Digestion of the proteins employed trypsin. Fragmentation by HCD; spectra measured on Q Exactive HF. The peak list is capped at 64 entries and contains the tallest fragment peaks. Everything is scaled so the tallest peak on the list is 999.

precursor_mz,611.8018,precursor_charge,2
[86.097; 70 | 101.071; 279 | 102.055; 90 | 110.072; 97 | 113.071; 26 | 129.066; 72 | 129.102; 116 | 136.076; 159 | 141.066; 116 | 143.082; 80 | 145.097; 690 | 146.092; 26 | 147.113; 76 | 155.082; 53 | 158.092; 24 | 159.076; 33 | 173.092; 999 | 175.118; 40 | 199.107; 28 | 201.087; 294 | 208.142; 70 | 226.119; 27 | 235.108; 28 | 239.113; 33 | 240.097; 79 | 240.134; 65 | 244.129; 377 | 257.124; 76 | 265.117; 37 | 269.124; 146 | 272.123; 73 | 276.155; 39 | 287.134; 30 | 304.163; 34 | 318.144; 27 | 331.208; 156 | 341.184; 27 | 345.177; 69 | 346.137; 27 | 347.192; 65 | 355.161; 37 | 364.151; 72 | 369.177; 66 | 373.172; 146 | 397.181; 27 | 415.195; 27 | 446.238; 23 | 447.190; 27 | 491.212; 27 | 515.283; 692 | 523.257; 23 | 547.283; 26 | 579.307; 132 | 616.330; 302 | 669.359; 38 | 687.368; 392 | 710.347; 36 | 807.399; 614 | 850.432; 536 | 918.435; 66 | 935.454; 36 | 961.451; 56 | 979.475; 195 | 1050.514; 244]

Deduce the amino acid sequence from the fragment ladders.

A precursor at m/z 611.8018 with charge 2+ means a neutral mass of 1221.589 Da.

Take water plus a proton (19.018) as the start and read the y series from the C-terminus:
y1 147.113: +128.095 = K
y2 276.155: +129.042 = E
y3 347.192: +71.037 = A
y5 515.283: +168.091 = maybe A + P; order not shown
y6 616.330: +101.047 = T
y7 687.368: +71.038 = A
y8 850.432: +163.064 = Y
y9 979.475: +129.043 = E
y10 1050.514: +71.039 = A
Delta (MH+ - last y): 172.08 = maybe A + T; order not shown

b fragments, read from the N-terminus, starting with one proton (1.007):
b2 173.092: +172.085 = maybe A + T; order not shown
b3 244.129: +71.037 = A
b4 373.172: +129.043 = E

So far the sequence reads [172.085 Da]AEYAT[168.091 Da]AEK, with masses in place of the unread parts.

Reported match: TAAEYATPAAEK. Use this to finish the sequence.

172.085 = TA (calculated 172.085)
168.091 = PA (calculated 168.090)
Peptide mass: 1221.588 Da (calculated).

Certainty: 99%
Marked peaks: b2 = 173.092, y5 = 515.283, a2 = 145.097, y8 = 850.432, y7 = 687.368, b3 = 244.129, y6 = 616.330, int(AE) = 201.087, y10 = 1050.514, y9 = 979.475, Imm-Y = 136.076, b4 = 373.172, y1-H2O = 129.102, Imm-E = 102.055, int(AA) = 143.082, y1 = 147.113, int(AAE) = 272.123, int(AEY) = 364.151, a4 = 345.177, int(PAAE) = 369.177, int(PAA) = 240.134, y3 = 347.192, b2-H2O = 155.082, y2 = 276.155, y7-H2O = 669.359, b4-H2O = 355.161, int(TP) = 199.107, int(YA) = 235.108, b3-H2O = 226.119, int(ATPA) = 341.184, int(AEY-H2O) = 346.137